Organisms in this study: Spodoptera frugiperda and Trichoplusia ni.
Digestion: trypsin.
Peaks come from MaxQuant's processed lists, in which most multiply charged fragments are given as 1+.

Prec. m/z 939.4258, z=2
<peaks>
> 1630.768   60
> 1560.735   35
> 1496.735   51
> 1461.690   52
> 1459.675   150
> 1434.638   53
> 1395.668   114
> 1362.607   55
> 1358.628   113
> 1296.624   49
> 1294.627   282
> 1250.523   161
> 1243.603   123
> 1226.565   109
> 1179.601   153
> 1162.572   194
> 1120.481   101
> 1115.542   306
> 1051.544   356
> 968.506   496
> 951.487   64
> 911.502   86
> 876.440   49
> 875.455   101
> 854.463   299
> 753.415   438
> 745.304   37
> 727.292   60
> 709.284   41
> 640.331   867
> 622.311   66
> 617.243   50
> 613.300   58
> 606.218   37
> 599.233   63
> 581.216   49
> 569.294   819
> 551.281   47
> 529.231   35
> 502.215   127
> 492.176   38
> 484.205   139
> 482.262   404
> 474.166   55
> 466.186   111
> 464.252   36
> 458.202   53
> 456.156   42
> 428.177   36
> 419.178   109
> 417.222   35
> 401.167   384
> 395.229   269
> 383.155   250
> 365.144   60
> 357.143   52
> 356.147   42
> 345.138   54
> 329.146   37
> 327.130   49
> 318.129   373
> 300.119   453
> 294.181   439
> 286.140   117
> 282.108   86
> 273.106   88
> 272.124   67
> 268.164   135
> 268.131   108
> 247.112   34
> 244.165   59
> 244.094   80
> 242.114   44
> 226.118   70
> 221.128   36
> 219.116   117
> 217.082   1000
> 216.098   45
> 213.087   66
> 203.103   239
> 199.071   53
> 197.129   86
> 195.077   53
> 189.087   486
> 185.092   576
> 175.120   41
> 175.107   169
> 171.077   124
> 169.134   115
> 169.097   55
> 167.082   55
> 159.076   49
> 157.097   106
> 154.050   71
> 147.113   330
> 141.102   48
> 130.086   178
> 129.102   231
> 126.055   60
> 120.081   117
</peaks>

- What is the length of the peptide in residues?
  Residue count: 17.

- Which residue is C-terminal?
  Lysine (K).

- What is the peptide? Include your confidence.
  SETTTDQM(ox)NTLASSTFK
P(correct): 99%

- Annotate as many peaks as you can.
  imm(F) (120.081) | y(1)-H2O (129.102) | y(1)-NH3 (130.086) | y(1) (147.113) | int AS (159.076) | int TT-CO (175.107) | int TT-H2O (185.092) | a(2) (189.087) | b(2)-H2O (199.071) | int TT (203.103) | int NT (216.098) | b(2) (217.082) | int DQ (244.094) | y(2) (294.181) | b(3)-H2O (300.119) | b(3) (318.129) | int TDQ-H2O (327.130) | int TDQ (345.138) | y(3) (395.229) | b(4)-H2O (401.167) | b(4) (419.178) | y(4)-H2O (464.252) | y(4) (482.262) | int TDQM(ox) (492.176) | b(5)-H2O (502.215) | y(5)-H2O (551.281) | y(5) (569.294) | y(11)-H2O 2+ (613.300) | b(6)-H2O (617.243) | y(6) (640.331) | b(7)-H2O (745.304) | y(7) (753.415) | y(8) (854.463) | y(9)-NH3 (951.487) | y(9) (968.506) | y(10)-CH4SO (1051.544) | y(10) (1115.542) | y(11)-CH4SO (1179.601) | y(11)-NH3 (1226.565) | y(11) (1243.603) | y(12)-CH4SO (1294.627) | y(12) (1358.628) | y(13)-CH4SO (1395.668) | y(13) (1459.675) | y(14) (1560.735)

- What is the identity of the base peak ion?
  The peak at m/z 217.082 comes from b(2), that is, the first 2 residues (SE), charge 1+.